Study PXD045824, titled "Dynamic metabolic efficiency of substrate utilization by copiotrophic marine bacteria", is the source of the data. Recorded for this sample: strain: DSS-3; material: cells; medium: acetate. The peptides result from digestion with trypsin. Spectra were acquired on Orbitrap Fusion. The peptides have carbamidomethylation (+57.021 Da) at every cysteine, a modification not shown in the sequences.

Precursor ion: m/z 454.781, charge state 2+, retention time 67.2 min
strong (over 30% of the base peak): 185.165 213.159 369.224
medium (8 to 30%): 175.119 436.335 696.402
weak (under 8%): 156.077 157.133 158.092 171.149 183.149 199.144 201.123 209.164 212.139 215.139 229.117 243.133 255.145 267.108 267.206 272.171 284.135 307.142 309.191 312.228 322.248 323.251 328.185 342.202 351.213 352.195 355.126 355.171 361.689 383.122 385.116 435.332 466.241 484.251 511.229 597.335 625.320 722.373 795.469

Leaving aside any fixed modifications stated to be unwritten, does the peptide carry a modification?
No.

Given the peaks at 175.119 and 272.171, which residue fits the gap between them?
The gap is 97.052, which matches proline (P), residue mass 97.053.

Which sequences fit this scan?
IVVIDPPR, secure

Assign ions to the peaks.
175.119: y1, 272.171: y2, 369.224: y3, 484.251: y4, 597.335: y5, 696.402: y6, 795.469: y7, 213.159: b2, 312.228: b3, 158.092: y1-NH3, 255.145: y2-NH3, 351.213: y3-H2O, 352.195: y3-NH3, 466.241: y4-H2O, 185.165: a2, 171.149: VV-CO internal, 199.144: VV internal, 201.123: ID-CO internal, 229.117: ID internal, 328.185: VID internal

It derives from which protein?
Universal stress protein family protein (SPO3527, Q5LMN6, Ruegeria pomeroyi), residues 187 to 194.

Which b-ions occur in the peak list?
b2 and b3.

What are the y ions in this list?
y1, y2, y3, y4, y5, y6 and y7.

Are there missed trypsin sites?
There are none.